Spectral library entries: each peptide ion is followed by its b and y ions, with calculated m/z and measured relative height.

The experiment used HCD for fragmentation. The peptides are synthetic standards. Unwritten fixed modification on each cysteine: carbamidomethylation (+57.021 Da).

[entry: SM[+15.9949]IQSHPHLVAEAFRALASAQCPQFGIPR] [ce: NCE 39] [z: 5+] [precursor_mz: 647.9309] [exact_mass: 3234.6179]
|peak_mz|height|label|
|---|---|---|
|175.119|0.333|y(1)|
|235.075|0.650|b(2)|
|272.172|0.535|y(2)|
|295.176|0.032|y(5)++|
|348.159|0.130|b(3)|
|385.256|0.068|y(3)|
|407.732|0.271|y(7)++|
|442.277|0.889|y(4)|
|467.714|0.204|b(8)++|
|476.217|0.050|b(4)|
|487.747|0.019|y(8)++|
|524.256|0.114|b(9)++|
|563.249|0.035|b(5)|
|573.790|0.067|b(10)++|
|574.291|0.051|b(15)+++|
|589.346|1.000|y(5)|
|609.308|0.061|b(11)++|
|659.344|0.087|b(18)+++|
|688.355|0.058|b(19)+++|
|697.358|0.033|y(19)+++|
|717.404|0.288|y(6)|
|814.457|0.899|y(7)|
|836.441|0.024|y(15)++|
|896.452|0.033|b(16)++|
|934.420|0.054|b(8)|
|974.488|0.072|y(8)|
|988.512|0.109|b(18)++|
|1032.028|0.061|b(19)++|
|1045.534|0.035|y(19)++|
|1067.547|0.035|b(20)++|
$$$$

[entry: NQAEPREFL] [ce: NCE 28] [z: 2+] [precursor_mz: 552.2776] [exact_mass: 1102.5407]
|peak_mz|height|label|
|---|---|---|
|132.102|0.065|y(1)|
|243.109|0.445|b(2)|
|279.170|0.032|y(2)|
|314.146|0.144|b(3)|
|331.187|0.013|y(5)++|
|413.196|0.006|b(7)++|
|443.188|0.062|b(4)|
|495.256|0.022|y(8)++|
|564.314|0.022|y(4)|
|661.367|0.839|y(5)|
|790.409|0.343|y(6)|
|825.385|0.024|b(7)|
|861.446|1.000|y(7)|
|972.453|0.064|b(8)|
$$$$

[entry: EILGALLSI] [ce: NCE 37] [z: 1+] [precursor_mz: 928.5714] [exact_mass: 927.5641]
|peak_mz|height|label|
|---|---|---|
|132.102|0.078|y(1)|
|219.134|0.254|y(2)|
|243.134|1.000|b(2)|
|356.218|0.337|b(3)|
|413.239|0.278|b(4)|
|484.277|0.709|b(5)|
|597.361|0.068|b(6)|
$$$$

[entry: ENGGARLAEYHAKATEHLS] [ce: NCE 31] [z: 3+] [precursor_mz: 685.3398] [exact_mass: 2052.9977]
|peak_mz|height|label|
|---|---|---|
|106.050|0.020|y(1)|
|110.071|0.835|imm(H)|
|219.134|0.296|y(2)|
|244.093|0.060|b(2)|
|356.193|0.206|y(3)|
|449.723|0.029|b(9)++|
|485.235|0.039|y(4)|
|497.259|0.165|y(9)++|
|531.254|0.057|b(10)++|
|578.791|0.220|y(10)++|
|585.274|0.043|b(6)|
|586.283|0.371|y(5)|
|599.784|0.513|b(11)++|
|635.302|0.686|b(12)++|
|643.312|0.033|y(11)++|
|657.320|0.233|y(6)|
|678.831|0.057|y(12)++|
|699.350|0.188|b(13)++|
|734.868|0.090|b(14)++|
|735.373|0.127|y(13)++|
|769.395|0.099|b(8)|
|785.415|0.296|y(7)|
|849.913|0.297|b(16)++|
|856.452|0.422|y(8)|
|877.453|0.043|y(16)++|
|898.438|0.685|b(9)|
|905.963|0.083|y(17)++|
|918.443|1.000|b(17)++|
|993.511|0.048|y(9)|
|1061.501|0.628|b(10)|
|1198.560|0.085|b(11)|
|1269.597|0.043|b(12)|
$$$$